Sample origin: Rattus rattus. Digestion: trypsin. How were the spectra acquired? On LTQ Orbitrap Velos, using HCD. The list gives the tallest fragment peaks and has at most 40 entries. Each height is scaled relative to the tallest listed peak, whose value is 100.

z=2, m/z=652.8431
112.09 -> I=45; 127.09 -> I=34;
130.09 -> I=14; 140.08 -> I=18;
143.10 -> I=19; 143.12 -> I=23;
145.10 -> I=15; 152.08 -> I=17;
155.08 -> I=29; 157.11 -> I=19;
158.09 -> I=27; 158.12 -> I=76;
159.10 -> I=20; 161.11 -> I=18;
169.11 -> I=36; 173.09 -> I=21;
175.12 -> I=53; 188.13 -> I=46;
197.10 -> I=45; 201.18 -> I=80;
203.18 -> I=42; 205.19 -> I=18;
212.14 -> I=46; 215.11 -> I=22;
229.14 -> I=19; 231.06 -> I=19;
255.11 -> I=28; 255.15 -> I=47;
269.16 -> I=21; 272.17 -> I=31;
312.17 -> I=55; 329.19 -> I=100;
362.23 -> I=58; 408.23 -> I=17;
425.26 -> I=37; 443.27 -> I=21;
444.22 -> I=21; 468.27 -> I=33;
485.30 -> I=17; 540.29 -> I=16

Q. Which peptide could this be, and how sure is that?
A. [+304.2054]-GLDDDRGPR, probability 99%

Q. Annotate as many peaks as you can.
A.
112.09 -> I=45 [Imm-R-NH3]; 127.09 -> I=34 [unknown];
130.09 -> I=14 [unknown]; 140.08 -> I=18 [unknown];
143.10 -> I=19 [unknown]; 143.12 -> I=23 [unknown];
145.10 -> I=15 [unknown]; 152.08 -> I=17 [unknown];
155.08 -> I=29 [unknown]; 157.11 -> I=19 [y1-H2O];
158.09 -> I=27 [y1-NH3]; 158.12 -> I=76 [unknown];
159.10 -> I=20 [unknown]; 161.11 -> I=18 [unknown];
169.11 -> I=36 [unknown]; 173.09 -> I=21 [unknown];
175.12 -> I=53 [y1]; 188.13 -> I=46 [unknown];
197.10 -> I=45 [unknown]; 201.18 -> I=80 [unknown];
203.18 -> I=42 [unknown]; 205.19 -> I=18 [unknown];
212.14 -> I=46 [unknown]; 215.11 -> I=22 [unknown];
229.14 -> I=19 [unknown]; 231.06 -> I=19 [unknown];
255.11 -> I=28 [unknown]; 255.15 -> I=47 [y2-NH3];
269.16 -> I=21 [unknown]; 272.17 -> I=31 [y2];
312.17 -> I=55 [y3-NH3]; 329.19 -> I=100 [y3];
362.23 -> I=58 [b1]; 408.23 -> I=17 [unknown];
425.26 -> I=37 [unknown]; 443.27 -> I=21 [unknown];
444.22 -> I=21 [unknown]; 468.27 -> I=33 [y4-NH3];
485.30 -> I=17 [y4]; 540.29 -> I=16 [unknown]

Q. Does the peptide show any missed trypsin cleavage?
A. 1 (after R6).